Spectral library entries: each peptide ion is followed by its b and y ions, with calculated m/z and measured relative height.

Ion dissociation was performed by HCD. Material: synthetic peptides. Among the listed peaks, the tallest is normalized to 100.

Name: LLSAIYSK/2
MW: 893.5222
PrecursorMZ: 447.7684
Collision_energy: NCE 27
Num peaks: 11
147.11 2 y1
227.18 24 b2
234.14 10 y2
314.21 2 b3
385.24 1 b4
391.23 1 y7^2
397.21 18 y3
510.29 7 y4
581.33 7 y5
668.36 100 y6
781.45 15 y7

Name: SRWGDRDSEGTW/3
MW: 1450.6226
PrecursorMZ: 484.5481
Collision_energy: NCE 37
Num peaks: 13
205.10 74 y1
244.14 25 b2
306.14 11 y2
379.69 12 b6^2
430.22 5 b3
437.20 65 b7^2
480.72 18 b8^2
487.24 4 b4
545.24 65 b9^2
573.75 79 b10^2
579.24 4 y5
602.27 100 b5
624.27 23 b11^2

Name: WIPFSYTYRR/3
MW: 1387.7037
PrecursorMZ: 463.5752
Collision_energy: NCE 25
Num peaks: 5
300.17 4 b2
423.22 1 y6^2
496.75 3 y7^2
545.28 100 y8^2
601.82 3 y9^2

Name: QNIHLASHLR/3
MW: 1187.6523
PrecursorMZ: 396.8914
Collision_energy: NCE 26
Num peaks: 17
175.12 22 y1
213.13 20 y3^2
243.11 6 b2
256.65 23 y4^2
288.20 37 y2
292.17 25 y5^2
348.71 42 y6^2
356.19 2 b3
417.24 95 y7^2
425.26 28 y3
473.78 21 y8^2
493.25 8 b4
512.29 86 y4
530.80 20 y9^2
583.33 100 y5
696.42 53 y6
833.47 9 y7

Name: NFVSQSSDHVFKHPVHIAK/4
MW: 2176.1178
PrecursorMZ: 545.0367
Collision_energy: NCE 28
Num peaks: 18
147.11 13 y1
218.15 4 y2
262.12 23 b2
332.71 10 y6^2
361.19 12 b3
401.24 7 y7^2
505.61 3 y13^3
534.62 11 y14^3
577.31 12 y15^3
606.32 100 y16^3
639.34 91 y17^3
654.00 4 b17^3
664.41 16 y6
688.37 12 y18^3
757.91 9 y13^2
801.43 45 y14^2
865.46 10 y15^2
908.98 14 y16^2

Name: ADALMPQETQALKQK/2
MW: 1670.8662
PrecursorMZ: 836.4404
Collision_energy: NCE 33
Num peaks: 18
147.11 3 y1
187.07 9 b2
258.11 78 b3
275.17 6 y2
371.19 40 b4
403.27 9 y3
502.23 8 b5
516.35 5 y4
537.30 2 y9^2
585.83 38 y10^2
587.39 6 y5
651.35 10 y11^2
715.45 3 y6
816.49 7 y7
945.54 9 y8
1073.59 5 y9
1170.65 100 y10
1301.69 15 y11

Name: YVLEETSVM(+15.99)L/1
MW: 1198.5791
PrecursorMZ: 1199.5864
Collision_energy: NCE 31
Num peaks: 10
263.14 60 b2
279.14 100 y2
376.22 33 b3
378.21 30 y3
465.24 7 y4
505.27 43 b4
566.29 11 y5
634.31 36 b5
735.36 13 b6
921.46 8 b8

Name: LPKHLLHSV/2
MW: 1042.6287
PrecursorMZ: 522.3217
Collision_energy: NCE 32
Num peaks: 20
118.09 18 y1
205.12 28 y2
211.14 15 b2
228.13 6 y4^2
339.24 10 b3
342.18 29 y3
353.21 9 y6^2
417.25 15 y7^2
420.27 30 b7^2
455.26 17 y4
463.78 20 b8^2
465.78 100 y8^2
476.30 8 b4
568.35 16 y5
589.38 16 b5
702.47 14 b6
705.40 47 y6
833.50 27 y7
839.53 9 b7
930.55 21 y8

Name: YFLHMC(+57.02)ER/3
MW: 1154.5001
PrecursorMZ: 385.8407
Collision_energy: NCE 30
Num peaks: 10
175.12 10 y1
304.16 3 y2
311.14 2 b2
366.65 100 y5^2
423.19 14 y6^2
464.19 25 y3
496.73 7 y7^2
595.23 69 y4
732.29 33 y5
845.38 2 y6

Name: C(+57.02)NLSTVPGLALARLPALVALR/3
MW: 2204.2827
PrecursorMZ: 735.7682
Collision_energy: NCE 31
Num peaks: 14
175.12 7 y1
275.08 45 b2
388.16 19 b3
475.20 3 b4
596.90 1 y11^2
632.42 2 y12^2
717.47 3 y14^2
739.48 3 y7
766.00 100 y15^2
815.53 22 y16^2
866.05 39 y17^2
909.57 79 y18^2
966.11 33 y19^2
1023.13 4 y20^2

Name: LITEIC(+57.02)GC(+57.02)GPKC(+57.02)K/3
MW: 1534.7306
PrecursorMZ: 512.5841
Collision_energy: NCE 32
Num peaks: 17
147.11 14 y1
227.18 24 b2
307.14 16 y2
328.22 3 b3
403.69 2 y7^2
483.70 33 y8^2
532.29 7 y4
540.24 56 y9^2
589.31 15 y5
604.76 18 y10^2
655.29 100 y11^2
711.83 9 y12^2
749.34 7 y6
806.36 34 y7
966.40 46 y8
1079.48 24 y9
1208.52 2 y10

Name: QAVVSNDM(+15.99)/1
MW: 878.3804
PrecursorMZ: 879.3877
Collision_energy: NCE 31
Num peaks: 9
166.05 25 y1
200.10 47 b2
281.08 56 y2
299.17 100 b3
395.12 28 y3
398.24 17 b4
482.16 53 y4
485.27 13 b5
581.22 28 y5

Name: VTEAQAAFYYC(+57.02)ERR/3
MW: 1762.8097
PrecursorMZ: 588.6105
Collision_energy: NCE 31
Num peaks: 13
175.12 5 y1
201.12 14 b2
330.17 2 b3
331.22 5 y2
473.71 2 y6^2
547.25 5 y7^2
582.77 13 y8^2
618.28 27 y9^2
682.31 25 y10^2
717.83 59 y11^2
782.35 100 y12^2
783.36 16 y5
832.88 66 y13^2